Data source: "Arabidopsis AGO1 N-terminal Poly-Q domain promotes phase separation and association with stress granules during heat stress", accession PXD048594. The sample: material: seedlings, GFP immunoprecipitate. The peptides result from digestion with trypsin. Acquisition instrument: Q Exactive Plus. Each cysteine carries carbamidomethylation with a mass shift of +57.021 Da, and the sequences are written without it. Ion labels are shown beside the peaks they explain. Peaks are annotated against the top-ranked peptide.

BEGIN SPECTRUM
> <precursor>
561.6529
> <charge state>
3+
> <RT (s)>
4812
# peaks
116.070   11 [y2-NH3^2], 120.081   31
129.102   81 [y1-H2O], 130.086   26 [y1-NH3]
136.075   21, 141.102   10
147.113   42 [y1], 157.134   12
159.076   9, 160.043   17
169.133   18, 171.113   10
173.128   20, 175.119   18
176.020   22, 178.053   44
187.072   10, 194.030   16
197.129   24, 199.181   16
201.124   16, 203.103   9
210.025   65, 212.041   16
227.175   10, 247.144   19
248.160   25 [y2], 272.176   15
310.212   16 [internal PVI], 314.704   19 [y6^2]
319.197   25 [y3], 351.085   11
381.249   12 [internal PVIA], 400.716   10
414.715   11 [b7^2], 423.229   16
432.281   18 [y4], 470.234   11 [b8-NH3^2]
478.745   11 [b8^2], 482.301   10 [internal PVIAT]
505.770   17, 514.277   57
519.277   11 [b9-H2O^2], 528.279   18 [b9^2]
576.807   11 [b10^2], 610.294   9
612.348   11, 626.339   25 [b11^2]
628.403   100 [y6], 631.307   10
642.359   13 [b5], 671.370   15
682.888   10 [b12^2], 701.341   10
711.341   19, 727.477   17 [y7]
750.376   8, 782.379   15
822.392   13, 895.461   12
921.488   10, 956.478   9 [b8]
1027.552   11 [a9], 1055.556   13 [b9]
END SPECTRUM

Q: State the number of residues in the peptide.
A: Peptide length = 15 residues.

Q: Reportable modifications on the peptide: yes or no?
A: None to report.

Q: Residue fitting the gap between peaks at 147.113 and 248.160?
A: The separation is 101.047, consistent with threonine (T) at residue mass 101.048.

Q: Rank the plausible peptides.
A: ERVEKGEQVPVIATK
Match confidence: 99%
Alternative assignments: -

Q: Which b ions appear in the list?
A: b5, b7, b8, b9, b10, b11 and b12.

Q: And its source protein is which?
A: Magnesium-chelatase subunit ChlI-1, chloroplastic (CHLI1, P16127), residues 163 to 177 (not unique: other genes encoding it, 1).